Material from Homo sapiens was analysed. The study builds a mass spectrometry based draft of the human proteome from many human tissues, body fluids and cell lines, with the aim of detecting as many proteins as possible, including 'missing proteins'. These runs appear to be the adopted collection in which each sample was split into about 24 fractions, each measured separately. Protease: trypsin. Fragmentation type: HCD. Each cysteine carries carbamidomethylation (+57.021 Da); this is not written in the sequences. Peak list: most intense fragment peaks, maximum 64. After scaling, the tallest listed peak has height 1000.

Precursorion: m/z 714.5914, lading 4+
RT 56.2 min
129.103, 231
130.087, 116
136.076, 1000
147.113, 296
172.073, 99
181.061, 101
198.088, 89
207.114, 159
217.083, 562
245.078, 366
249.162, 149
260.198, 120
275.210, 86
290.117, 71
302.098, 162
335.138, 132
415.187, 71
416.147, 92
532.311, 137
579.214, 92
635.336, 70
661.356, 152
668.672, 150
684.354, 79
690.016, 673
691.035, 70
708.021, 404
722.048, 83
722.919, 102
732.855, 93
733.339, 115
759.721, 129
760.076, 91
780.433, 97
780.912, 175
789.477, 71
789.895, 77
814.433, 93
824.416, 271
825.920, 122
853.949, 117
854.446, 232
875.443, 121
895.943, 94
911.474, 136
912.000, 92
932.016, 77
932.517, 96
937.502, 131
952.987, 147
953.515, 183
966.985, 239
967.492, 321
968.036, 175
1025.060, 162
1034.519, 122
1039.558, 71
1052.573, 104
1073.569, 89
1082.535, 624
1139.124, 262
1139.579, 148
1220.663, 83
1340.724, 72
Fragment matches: 136.076 (immonium Y), 1082.535 (y19²⁺), 217.083 (a2), 245.078 (b2), 967.492 (y17²⁺), 147.113 (y1), 824.416 (y7), 129.103 (y1-H2O), 302.098 (b3), 661.356 (y6), 532.311 (y5), 335.138 (int(GNY)), 937.502 (y8), 759.721 (y20³⁺), 825.920 (y14²⁺), 1034.519 (y9-H2O), 875.443 (y15²⁺), 130.087 (y1-NH3), 172.073 (int(GN)), 579.214 (b5), 416.147 (b4), 275.210 (y2), 415.187 (int(LDDA))
Call: DEGNYLDDALVRQDAQDLYEAGEKK
Estimated confidence: very high
Modifications: none | Molecular formula: C121H187N33O47 | Monoisotopic mass: 2854.3257 Da | Precursor mass error: +3.8 ppm | Backbone bonds with an ion: 14 of 24 | Protein match: Annexin A4 (ANXA4, P09525) | Organism: Homo sapiens | Neutral mass: 2854.336 Da